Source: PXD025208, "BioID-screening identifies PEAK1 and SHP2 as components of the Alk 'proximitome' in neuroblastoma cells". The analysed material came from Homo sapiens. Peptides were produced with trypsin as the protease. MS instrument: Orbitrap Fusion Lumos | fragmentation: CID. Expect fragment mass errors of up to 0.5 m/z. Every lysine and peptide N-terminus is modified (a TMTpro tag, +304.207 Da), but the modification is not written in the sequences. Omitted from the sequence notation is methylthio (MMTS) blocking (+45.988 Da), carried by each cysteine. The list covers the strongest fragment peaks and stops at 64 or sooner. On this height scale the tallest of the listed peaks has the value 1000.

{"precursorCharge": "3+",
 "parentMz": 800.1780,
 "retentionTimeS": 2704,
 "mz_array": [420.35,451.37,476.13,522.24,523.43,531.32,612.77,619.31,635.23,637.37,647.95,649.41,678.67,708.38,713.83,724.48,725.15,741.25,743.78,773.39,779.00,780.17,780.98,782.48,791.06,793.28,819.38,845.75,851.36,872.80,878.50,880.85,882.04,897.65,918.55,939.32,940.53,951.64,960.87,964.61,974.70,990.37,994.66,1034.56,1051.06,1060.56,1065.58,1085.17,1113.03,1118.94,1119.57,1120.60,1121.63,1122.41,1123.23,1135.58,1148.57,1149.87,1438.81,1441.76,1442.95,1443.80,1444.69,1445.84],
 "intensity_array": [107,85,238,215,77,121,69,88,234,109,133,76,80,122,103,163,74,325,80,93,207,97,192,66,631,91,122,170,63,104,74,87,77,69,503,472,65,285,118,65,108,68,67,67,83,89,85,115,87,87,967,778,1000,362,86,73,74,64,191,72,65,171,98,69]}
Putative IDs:
#1 DVKPKPIADAK	99%
Formula: C85[13C]28H192N18[15N]8O28; Monoisotopic mass: 2397.5102 Da; Share of listed intensity explained: 27%; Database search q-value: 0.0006; Source protein: Microtubule-associated protein 4 (MAP4, P27816); Species: Homo sapiens; Neutral mass: 2397.512 Da
Assignments: y6 918.55, b9^2 939.32, b5^2 741.25, b3 951.64, y2 522.24, b6-17^2 or b6-18^2 780.98, y8^2 724.48, y4 708.38, y3 637.37, b10^2 974.70, b1 420.35, b8-18^2 872.80, y3-18 619.31, y1 451.37, y2 13C 523.43, y10^2 990.37